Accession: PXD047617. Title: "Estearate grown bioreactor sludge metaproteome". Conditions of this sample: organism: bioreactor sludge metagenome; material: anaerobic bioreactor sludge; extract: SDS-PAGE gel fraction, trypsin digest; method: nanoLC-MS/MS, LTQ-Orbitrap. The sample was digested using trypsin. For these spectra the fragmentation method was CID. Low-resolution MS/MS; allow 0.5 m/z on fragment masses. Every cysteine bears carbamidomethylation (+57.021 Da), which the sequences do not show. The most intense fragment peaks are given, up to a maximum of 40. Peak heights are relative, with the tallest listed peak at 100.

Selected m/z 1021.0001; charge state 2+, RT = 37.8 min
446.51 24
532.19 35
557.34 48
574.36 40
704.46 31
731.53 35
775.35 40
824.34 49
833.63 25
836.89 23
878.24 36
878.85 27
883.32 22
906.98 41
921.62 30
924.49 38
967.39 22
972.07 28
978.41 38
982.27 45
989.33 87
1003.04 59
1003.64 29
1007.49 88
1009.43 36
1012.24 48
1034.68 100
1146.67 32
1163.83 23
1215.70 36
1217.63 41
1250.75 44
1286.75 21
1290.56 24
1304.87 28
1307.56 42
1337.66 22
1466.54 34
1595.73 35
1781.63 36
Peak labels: [(1034.68, "y8"), (1007.49, "b9"), (824.34, "y6"), (1012.24, "p-H2O²⁺"), (557.34, "b5-H2O"), (1250.75, "y10"), (1217.63, "b11"), (574.36, "y4"), (1781.63, "b15"), (878.24, "b8"), (1595.73, "b14"), (1466.54, "y12"), (704.46, "b6"), (1304.87, "b12"), (833.63, "y14²⁺"), (446.51, "y3"), (1163.83, "y9"), (1337.66, "y11"), (883.32, "y15²⁺"), (1286.75, "b12-H2O")]
Suggested sequence: FEVQAESSEPLSYQWLK, very strong, 99%
PTMs: none
Molecular formula: C94H137N21O30
Theoretical neutral mass: 2039.9840 Da
Matched intensity: 52%
Order taken from the database: F1-E2, Q4-A5, P10-L11, L16-K17